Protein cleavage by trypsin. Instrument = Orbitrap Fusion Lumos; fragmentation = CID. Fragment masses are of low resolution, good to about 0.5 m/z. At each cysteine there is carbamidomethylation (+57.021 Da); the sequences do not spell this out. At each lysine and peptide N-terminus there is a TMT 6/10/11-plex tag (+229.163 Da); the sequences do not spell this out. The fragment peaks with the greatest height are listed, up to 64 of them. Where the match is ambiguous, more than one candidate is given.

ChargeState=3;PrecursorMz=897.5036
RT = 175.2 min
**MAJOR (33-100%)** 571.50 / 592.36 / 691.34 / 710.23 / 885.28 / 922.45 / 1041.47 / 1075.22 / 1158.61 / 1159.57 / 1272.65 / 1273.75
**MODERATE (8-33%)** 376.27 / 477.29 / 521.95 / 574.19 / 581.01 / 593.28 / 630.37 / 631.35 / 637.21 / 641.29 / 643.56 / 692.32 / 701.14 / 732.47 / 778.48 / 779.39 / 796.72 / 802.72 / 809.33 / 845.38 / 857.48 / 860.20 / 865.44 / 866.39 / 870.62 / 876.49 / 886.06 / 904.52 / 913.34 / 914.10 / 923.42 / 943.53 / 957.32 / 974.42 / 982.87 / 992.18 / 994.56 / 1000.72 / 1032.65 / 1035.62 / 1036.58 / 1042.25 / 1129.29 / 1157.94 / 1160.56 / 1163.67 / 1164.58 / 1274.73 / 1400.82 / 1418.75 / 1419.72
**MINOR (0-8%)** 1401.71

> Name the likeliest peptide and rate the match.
{"TVTSGGIQSVLPASQLGSSVDTK": 0.99}

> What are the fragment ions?
376.27 -> y1 | 477.29 -> y2 | 592.36 -> y3 | 593.28 -> y3 isotope | 691.34 -> y4 | 692.32 -> y4 isotope | 710.23 -> y12^2 | 732.47 -> b6 | 778.48 -> y5 | 779.39 -> y5 isotope | 845.38 -> b7 | 865.44 -> y6 | 866.39 -> y6 isotope | 885.28 -> b16^2 | 904.52 -> b17-18^2 or y7-18 | 922.45 -> y7 | 957.32 -> b18^2 | 1000.72 -> b19^2 | 1035.62 -> y8 | 1158.61 -> b22^2 | 1163.67 -> y9 | 1272.65 -> b11 | 1273.75 -> b11 isotope | 1418.75 -> y12 | 1419.72 -> y12 isotope

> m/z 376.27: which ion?
m/z 376.27 represents y1, namely the last residue (K), charge 1+.

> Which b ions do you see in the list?
b6, b7, b11, b16, b18, b19 and b22.